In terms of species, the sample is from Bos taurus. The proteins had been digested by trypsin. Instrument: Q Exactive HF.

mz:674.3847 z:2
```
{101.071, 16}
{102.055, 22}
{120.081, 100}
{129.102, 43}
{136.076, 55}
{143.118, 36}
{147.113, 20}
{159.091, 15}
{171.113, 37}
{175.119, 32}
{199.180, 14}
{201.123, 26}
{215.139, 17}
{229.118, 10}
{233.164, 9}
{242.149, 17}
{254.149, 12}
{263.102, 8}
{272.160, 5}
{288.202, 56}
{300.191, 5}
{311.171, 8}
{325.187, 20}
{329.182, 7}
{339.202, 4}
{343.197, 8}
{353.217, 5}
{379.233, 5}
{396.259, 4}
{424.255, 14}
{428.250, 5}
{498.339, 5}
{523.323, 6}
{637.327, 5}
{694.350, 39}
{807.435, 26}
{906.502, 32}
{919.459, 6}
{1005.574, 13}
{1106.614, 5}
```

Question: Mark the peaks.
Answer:
y2+	288.202
Y immonium	136.076
y6+	694.350
b2+	171.113
a2+	143.118
y1+	175.119
y8+	906.502
internal TV	201.123
y7+	807.435
b4-H2O+	325.187
b3+	242.149
b5-H2O+	424.255
y9+	1005.574
internal ATV-H2O	254.149
internal DL	229.118
b4+	343.197
b6-H2O+	523.323
internal ATV	272.160
y10+	1106.614
y5+	637.327
internal TVV	300.191

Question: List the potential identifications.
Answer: GIATVVLGAYDLR
ID confidence: 99%

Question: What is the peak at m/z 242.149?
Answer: For m/z 242.149, the assignment is b3+: the first 3 residues (GIA), charge 1+.

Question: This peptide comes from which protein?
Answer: Azurocidin (AZU1, A0AAA9RU90), residues 281 to 293.

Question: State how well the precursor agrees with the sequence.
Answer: Taking 674.3852 as the calculated m/z, the error equals -0.7 ppm.

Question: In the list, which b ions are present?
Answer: b2, b3 and b4.